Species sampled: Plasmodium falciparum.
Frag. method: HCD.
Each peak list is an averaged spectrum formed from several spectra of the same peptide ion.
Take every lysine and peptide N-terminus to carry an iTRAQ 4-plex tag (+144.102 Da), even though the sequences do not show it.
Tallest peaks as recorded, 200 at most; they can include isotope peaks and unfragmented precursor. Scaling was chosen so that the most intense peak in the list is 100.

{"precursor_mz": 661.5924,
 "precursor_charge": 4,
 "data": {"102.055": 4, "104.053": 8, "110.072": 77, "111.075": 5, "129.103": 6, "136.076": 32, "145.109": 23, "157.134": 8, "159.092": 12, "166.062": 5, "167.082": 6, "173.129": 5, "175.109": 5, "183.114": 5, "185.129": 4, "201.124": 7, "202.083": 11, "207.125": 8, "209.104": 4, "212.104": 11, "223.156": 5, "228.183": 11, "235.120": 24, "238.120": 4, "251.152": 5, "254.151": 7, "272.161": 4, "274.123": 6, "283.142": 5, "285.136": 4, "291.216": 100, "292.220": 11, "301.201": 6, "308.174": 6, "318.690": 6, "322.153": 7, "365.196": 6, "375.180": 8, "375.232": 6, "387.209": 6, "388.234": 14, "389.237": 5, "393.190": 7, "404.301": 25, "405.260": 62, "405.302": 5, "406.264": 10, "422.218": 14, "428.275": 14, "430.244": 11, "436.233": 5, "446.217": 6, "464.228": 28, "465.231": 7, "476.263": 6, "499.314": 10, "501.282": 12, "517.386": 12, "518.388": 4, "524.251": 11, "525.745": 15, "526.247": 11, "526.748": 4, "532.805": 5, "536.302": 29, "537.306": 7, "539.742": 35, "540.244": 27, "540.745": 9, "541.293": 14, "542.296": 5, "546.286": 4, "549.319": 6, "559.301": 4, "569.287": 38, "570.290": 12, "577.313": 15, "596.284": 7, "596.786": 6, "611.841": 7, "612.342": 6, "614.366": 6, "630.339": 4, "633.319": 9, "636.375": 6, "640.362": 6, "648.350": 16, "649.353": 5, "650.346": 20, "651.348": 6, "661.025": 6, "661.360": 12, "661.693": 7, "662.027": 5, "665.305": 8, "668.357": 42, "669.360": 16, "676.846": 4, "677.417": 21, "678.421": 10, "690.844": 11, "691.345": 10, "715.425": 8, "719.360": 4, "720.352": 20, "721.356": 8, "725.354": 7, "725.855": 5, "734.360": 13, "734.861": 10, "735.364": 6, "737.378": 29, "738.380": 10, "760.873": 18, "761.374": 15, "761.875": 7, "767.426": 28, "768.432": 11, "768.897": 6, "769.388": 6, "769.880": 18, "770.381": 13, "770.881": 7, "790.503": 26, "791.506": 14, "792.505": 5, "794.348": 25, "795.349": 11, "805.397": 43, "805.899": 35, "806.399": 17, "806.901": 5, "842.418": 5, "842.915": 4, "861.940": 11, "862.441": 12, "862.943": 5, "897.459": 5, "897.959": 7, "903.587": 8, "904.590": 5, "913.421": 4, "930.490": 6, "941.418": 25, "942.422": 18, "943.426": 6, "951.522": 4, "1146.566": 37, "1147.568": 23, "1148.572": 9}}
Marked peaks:
y(1)	291.216
imm(H)	110.072
y(2)	405.260
b(14)(2+)	805.397
b(5)	668.357
b(4)	569.287
b(9)	1146.566
b(14)(2+) 13C	805.899
imm(Y)	136.076
y(5)	737.378
y(3)	536.302
PHSAA internal	464.228
b(6)	767.426
PH internal	235.120
tag ion	145.109
b(9) 13C	1147.568
y(4)	650.346
y(5)-17	720.352
b(13)(2+)	769.880
b(13)-18(2+)	760.873
b(14)(2+) 13C2	806.399
b(5) 13C	669.360
b(13)-18(2+) 13C	761.374
PHSAAL internal	577.313
y(2)-17	388.234
b(3)	422.218
a(4)	541.293
b(13)(2+) 13C	770.381
b(12)(2+)	734.360
b(4) 13C	570.290
b(15)(2+) 13C	862.441
SN internal	202.083
b(15)(2+)	861.940
b(6) 13C	768.432
b(11)(2+)	690.844
y(1) 13C	292.220
y(2) 13C	406.264
b(12)(2+) 13C	734.861
y(5) 13C	738.380
b(11)(2+) 13C	691.345
b(9) 13C2	1148.572
y(4)-17	633.319
imm(M)	104.053
y(5)-17 13C	721.356
PH-28 internal	207.125
AL-28 internal	157.134
b(12)-18(2+)	725.354
PHSA internal	393.190
b(13)-18(2+) 13C2	761.875
y(3) 13C	537.306
PHS internal	322.153
b(13)(2+) 13C2	770.881
IS internal	201.124
AIS-18 internal	254.151
PHSAA internal 13C	465.231
b(16)(2+) 13C	897.959
b(7)	930.490
ISNM internal	446.217
a(5)	640.362
b(2)	365.196
b(12)(2+) 13C2	735.364
y(4) 13C	651.348
b(16)(2+)	897.459
b(15)(2+) 13C2	862.943
IS-28 internal	173.129
imm(H) 13C	111.075
b(14)(2+) 13C3	806.901
b(12)-18(2+) 13C	725.855
y(2)-17 13C	389.237
IS-18 internal	183.114
a(4) 13C	542.296
AIS internal	272.161
AL internal	185.129
y(5)-18	719.360
Leading candidate: GYGFVVYTDPHSAALAISNMNK - secure, 99%
Molecular formula: C114[13C]6H183N29[15N]2O34S; Calculated monoisotopic mass: 2642.3406 Da